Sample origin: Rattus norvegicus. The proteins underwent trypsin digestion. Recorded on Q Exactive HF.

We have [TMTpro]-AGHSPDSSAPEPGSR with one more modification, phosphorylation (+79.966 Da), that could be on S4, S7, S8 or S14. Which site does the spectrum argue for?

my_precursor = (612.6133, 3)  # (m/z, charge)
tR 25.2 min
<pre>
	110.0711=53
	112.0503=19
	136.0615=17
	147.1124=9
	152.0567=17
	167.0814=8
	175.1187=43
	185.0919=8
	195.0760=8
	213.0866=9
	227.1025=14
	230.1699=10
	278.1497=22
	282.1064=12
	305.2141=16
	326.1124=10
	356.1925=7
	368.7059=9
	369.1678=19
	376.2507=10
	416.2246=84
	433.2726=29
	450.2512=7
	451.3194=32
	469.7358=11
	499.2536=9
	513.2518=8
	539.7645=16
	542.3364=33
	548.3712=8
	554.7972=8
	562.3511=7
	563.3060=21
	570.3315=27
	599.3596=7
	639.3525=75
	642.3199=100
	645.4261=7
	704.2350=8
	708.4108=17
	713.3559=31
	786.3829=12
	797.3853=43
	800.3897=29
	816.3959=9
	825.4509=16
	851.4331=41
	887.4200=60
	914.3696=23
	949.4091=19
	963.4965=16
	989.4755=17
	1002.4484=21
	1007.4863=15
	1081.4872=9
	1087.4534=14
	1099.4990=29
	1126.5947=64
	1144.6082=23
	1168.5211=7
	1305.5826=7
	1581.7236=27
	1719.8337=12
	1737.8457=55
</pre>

The modification is located at S4, i.e. [TMTpro]-AGHS[Phospho]PDSSAPEPGSR. Fits S4, not S7: y9 at 887.4200, y10 at 1002.4484 and y11 at 1099.4990. When tested against y8 at 800.3897, y9 at 887.4200 and y11 at 1099.4990, the placement at S4 holds and the placement at S8 does not. S4 accounts for y4 at 416.2246, y6 at 642.3199 and y9 at 887.4200, which S14 cannot do.

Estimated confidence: 99%
Fragment matches: 110.0711 is Imm-H, 175.1187 is y1, 185.0919 is int. PD-28, 213.0866 is int. PD, 227.1025 is int. PE, 305.2141 is whole tag, 368.7059 is b5-98(2+), 369.1678 is b4(2+), 376.2507 is b1, 416.2246 is y4, 433.2726 is b2, 469.7358 is b7-98(2+), 513.2518 is b8-98(2+), 542.3364 is a3, 570.3315 is b3, 639.3525 is b4-98, 642.3199 is y6, 713.3559 is y7, 800.3897 is y8, 851.4331 is b6-98, 887.4200 is y9, 949.4091 is b6, 1002.4484 is y10, 1081.4872 is y11-18, 1099.4990 is y11, 1168.5211 is y12-98, 1305.5826 is y13-98